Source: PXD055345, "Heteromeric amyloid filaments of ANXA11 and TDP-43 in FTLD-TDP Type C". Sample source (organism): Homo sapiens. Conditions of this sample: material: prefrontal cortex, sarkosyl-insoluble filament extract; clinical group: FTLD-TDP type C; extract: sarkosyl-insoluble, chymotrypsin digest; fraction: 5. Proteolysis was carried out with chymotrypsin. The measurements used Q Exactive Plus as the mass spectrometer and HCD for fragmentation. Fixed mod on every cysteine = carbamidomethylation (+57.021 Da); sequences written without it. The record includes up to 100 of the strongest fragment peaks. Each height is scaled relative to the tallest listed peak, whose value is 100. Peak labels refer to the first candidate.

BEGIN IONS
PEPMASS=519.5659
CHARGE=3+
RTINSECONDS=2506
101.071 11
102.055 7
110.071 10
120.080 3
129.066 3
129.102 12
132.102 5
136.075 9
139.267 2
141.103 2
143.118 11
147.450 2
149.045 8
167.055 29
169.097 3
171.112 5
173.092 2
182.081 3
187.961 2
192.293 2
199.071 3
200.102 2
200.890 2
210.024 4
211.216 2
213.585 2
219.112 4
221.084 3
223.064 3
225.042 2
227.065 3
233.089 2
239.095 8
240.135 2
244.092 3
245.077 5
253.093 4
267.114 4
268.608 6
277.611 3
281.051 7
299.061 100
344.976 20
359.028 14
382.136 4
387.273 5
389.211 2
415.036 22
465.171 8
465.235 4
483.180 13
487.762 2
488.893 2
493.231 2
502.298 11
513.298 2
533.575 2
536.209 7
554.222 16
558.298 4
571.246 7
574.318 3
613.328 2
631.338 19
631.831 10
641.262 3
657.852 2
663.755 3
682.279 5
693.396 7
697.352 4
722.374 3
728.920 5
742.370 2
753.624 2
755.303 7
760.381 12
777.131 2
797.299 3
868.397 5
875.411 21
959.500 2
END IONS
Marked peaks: y1 +L = 132.102, y3 +RV = 387.273, y4 +D = 502.298, y5 +E = 631.338, y6 +E = 760.381, y7 +D = 875.411, b2 +HD = 253.093, b3 +E = 382.136, b4 +T = 483.180, b5 +A = 554.222, b5^2 = 277.611, b6 +Q = 682.279, b7 +D = 797.299, b11^2 = 663.755, y5-18 = 613.328, y6-18 = 742.370, y8-18^2 = 493.231, b4-18 = 465.171, b4-18^2 = 233.089, b5-18 = 536.209, b5-18^2 = 268.608, immonium Q = 101.071, immonium E = 102.055, immonium H = 110.071
Peptide candidates: {"HDETAQDEEDRVL": "99%"}
PTMs: none
Chemical formula: C62H97N19O28
Calculated monoisotopic mass: 1555.6750 Da
Precursor mass error: +0.5 ppm
Source protein: Pleckstrin homology domain-containing family B member 1 (PLEKHB1, Q9UF11)
Residues: 55-67
Taxon: Homo sapiens
Residues the ladder does not order: H1-D2